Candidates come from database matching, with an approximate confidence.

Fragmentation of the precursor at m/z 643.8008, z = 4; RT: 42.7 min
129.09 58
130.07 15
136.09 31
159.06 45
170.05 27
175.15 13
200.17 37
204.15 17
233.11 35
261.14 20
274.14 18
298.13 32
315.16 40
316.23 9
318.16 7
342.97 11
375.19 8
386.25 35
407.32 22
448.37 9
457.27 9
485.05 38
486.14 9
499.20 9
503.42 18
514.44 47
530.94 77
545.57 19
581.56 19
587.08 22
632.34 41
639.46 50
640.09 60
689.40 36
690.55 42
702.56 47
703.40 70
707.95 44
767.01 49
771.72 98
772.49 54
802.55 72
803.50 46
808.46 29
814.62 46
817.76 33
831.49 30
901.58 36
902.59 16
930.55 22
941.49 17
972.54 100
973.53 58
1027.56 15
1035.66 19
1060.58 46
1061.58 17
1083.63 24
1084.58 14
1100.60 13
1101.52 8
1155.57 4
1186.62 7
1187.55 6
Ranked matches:
#1 MEKDYSYLKEVCDHQAEQLSR - confident
Molecular formula: C109H170N30O38S2
Error: +0.3 ppm
Explained intensity: 29%
Bonds covered: 11 of 20
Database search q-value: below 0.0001
Protein match: Cytospin-B (Specc1, Q5SXY1)
Annotation:
175.15 → y1+
375.19 → y3+
503.42 → y4+
632.34 → y5+
703.40 → y6+
831.49 → y7+
1083.63 → y9+
1186.62 → y10+
707.95 → y12++
814.62 → y20+++
261.14 → b2+
581.56 → b14+++
1035.66 → b17++
233.11 → a2+
771.72 → y19+++ or y13++
639.46 → prec-H2O++++
136.09 → imm(Y)
1084.58 → y9+ M+1
1187.55 → y10+ M+1

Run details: Organism(s): Mus musculus. The study examines the order of chromatin and transcription changes during X chromosome loss of activity, induced by doxycycline-driven Xist expression in female mouse embryonic stem cells. To find HDAC3 interaction partners, anti-FLAG immunoprecipitations from endogenously 3xFLAG-tagged HDAC3 cells were compared with untagged parental cells by label-free mass spectrometry, in five replicates each. The peptides come from proteins digested with trypsin. Fragmentation: HCD; instrument: Orbitrap Fusion. Low-resolution MS/MS; allow 0.5 m/z on fragment masses.